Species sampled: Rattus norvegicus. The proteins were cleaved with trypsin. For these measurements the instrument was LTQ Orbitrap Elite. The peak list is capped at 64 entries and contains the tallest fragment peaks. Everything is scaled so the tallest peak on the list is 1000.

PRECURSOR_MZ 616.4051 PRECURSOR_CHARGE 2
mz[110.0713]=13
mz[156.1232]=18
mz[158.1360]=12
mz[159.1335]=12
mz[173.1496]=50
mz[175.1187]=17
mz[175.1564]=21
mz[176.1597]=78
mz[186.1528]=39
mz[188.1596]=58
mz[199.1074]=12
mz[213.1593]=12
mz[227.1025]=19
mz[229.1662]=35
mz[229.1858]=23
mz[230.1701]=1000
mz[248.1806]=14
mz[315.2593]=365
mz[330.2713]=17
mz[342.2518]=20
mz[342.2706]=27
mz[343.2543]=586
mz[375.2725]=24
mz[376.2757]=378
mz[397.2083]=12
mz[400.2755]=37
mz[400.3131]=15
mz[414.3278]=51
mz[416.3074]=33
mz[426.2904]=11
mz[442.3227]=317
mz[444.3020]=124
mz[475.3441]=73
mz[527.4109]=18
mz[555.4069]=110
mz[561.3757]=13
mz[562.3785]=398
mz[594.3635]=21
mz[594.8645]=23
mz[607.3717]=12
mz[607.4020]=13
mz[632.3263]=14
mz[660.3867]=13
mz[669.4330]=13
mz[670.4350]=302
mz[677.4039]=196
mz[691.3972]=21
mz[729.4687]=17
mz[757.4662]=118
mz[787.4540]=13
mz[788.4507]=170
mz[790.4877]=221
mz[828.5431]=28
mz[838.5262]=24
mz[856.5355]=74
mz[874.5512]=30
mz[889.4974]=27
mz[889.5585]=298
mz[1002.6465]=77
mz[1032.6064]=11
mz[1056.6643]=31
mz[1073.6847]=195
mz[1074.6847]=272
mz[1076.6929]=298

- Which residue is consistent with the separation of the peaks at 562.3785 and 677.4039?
  The gap is 115.0254, which matches aspartate (D), residue mass 115.0269.

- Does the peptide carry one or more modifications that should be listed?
  Yes, it bears a TMT 6/10/11-plex tag on the N-terminus and a TMT 6/10/11-plex tag on K7.

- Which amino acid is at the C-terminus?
  Lysine, K.

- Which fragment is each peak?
  230.1701: cleaved tag
343.2543: b1
562.3785: y3
376.2757: y1
315.2593: a1
442.3227: b2
670.4350: b4
889.5585: y6
790.4877: y5
677.4039: y4
757.4662: b5
555.4069: b3
856.5355: b6
475.3441: y2
414.3278: a2
828.5431: a6
838.5262: b6-H2O
527.4109: a3
729.4687: a5
607.4020: parent-H2O++
213.1593: int(VL)

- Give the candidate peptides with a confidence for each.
  (tmt)-IVLDSVK(tmt)
Match probability: 99%

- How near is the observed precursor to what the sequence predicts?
  Referenced to the computed m/z of 616.4049, the error is +0.3 ppm.

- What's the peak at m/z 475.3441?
  m/z 475.3441 is identified as y2, representing the last 2 residues (VK), charge 1+.

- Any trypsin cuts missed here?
  Missed sites: 0.

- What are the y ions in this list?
  y1, y2, y3, y4, y5 and y6.